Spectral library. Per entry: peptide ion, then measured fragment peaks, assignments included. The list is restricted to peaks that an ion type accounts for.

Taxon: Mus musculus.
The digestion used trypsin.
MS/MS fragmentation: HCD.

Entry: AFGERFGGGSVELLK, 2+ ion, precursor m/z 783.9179
[
101.108;2 [immonium K]
102.055;27 [immonium E]
120.081;38 [immonium F]
129.102;72 [y1-H2O]
130.086;68 [y1-NH3]
147.113;99 [y1]
159.076;1 [int GE-CO]
159.113;2 [int SV-CO]
169.097;1 [int SV-H2O]
187.071;6 [int GE]
187.108;2 [int SV]
191.118;35 [a2]
199.181;14 [int LL-CO]
205.098;2 [int FG]
215.139;8 [int EL-CO]
219.113;14 [b2]
227.176;2 [int LL]
229.119;8 [int VE]
242.186;15 [y2-H2O]
243.135;9 [int EL]
243.170;2 [y2-NH3]
260.197;59 [y2]
276.134;5 [b3]
316.151;1 [int SVE]
373.281;19 [y3]
405.177;1 [b4]
474.718;10 [b10-H2O++]
483.722;8 [b10++]
484.311;2 [y4-H2O]
502.325;7 [y4]
524.254;9 [b11-H2O++]
533.258;4 [b11++]
544.251;2 [b5-NH3]
561.278;9 [b5]
588.774;2 [b12-H2O++]
597.780;8 [b12++]
601.392;2 [y5]
691.317;2 [b6-NH3]
708.346;1 [b6]
748.339;2 [b7-NH3]
765.366;4 [b7]
822.388;2 [b8]
859.485;5 [y9]
879.414;7 [b9]
938.447;4 [a10]
948.434;20 [b10-H2O]
966.444;41 [b10]
1006.556;5 [y10]
1037.517;25 [a11]
1065.512;30 [b11]
1166.560;31 [a12]
1177.519;2 [b12-NH3]
1194.555;100 [b12]
1279.645;22 [a13]
1307.640;24 [b13]
1392.729;21 [a14]
1420.722;9 [b14]
]
P(correct): 99%

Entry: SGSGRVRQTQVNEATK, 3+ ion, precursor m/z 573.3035
[
101.071;4 [immonium Q]
101.108;4 [immonium K]
102.055;12 [immonium E]
117.066;8 [a2]
129.102;71 [y1-H2O]
130.086;59 [y1-NH3]
145.061;10 [b2]
147.113;60 [y1]
155.081;3 [int AT-H2O]
173.092;4 [int AT]
186.124;3 [int VN-CO]
214.119;5 [int VN]
226.083;6 [int NE-H2O]
230.114;2 [int QT]
230.150;11 [y2-H2O]
231.134;2 [y2-NH3]
232.093;2 [b3]
244.093;9 [int NE]
248.161;35 [y2]
301.187;3 [y3-H2O]
315.131;3 [int NEA]
319.198;12 [y3]
350.695;5 [b7++]
445.216;4 [b5]
448.238;2 [y4]
456.244;2 [b9-H2O++]
456.736;4 [b9-NH3++]
465.251;6 [b9++]
520.766;5 [b10-NH3++]
529.279;18 [b10++]
562.283;4 [y5]
567.299;11 [precursor-H2O+++]
570.302;3 [b11-NH3++]
578.813;15 [b11++]
627.321;6 [b12-NH3++]
635.834;41 [b12++]
661.352;3 [y6]
683.361;3 [b7-NH3]
691.352;4 [b13-H2O++]
691.843;8 [b13-NH3++]
700.355;100 [b13++]
727.365;3 [b14-NH3++]
735.874;33 [b14++]
777.392;10 [b15-H2O++]
778.909;3 [y14-NH3++]
786.397;12 [b15++]
811.416;3 [b8-NH3]
912.466;3 [b9-NH3]
1040.524;5 [b10-NH3]
1139.598;3 [b11-NH3]
]
P(correct): 99%

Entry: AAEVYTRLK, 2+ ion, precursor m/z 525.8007
[
102.055;37 [immonium E]
112.087;4 [immonium R-NH3]
115.087;67 [a2]
129.102;36 [y1-H2O]
130.086;16 [y1-NH3]
136.076;28 [immonium Y]
143.081;89 [b2]
147.113;20 [y1]
173.092;28 [int AE-CO]
201.087;33 [int AE]
201.123;24 [int EV-CO]
211.108;3 [int EV-H2O]
229.118;7 [int EV]
235.144;4 [int VY-CO]
237.123;2 [int YT-CO]
242.186;2 [y2-H2O]
244.129;7 [a3]
258.156;3 [int TR]
260.197;6 [y2]
263.139;3 [int VY]
265.118;3 [int YT]
272.124;43 [b3]
300.155;4 [int AEV]
340.708;6 [y5++]
343.197;3 [a4]
371.192;3 [b4]
390.241;4 [y6++]
399.271;3 [y3-NH3]
416.298;8 [y3]
421.219;7 [int YTR]
445.758;15 [y7-H2O++]
454.763;2 [y7++]
490.282;3 [y8++]
499.333;3 [y4-H2O]
500.319;6 [y4-NH3]
517.345;32 [y4]
520.288;4 [int VYTR]
534.302;2 [int YTRL]
662.397;7 [y5-H2O]
663.381;9 [y5-NH3]
680.408;100 [y5]
761.468;2 [y6-H2O]
779.477;55 [y6]
791.404;3 [b7]
890.508;9 [y7-H2O]
908.519;35 [y7]
979.553;4 [y8]
]
P(correct): 99%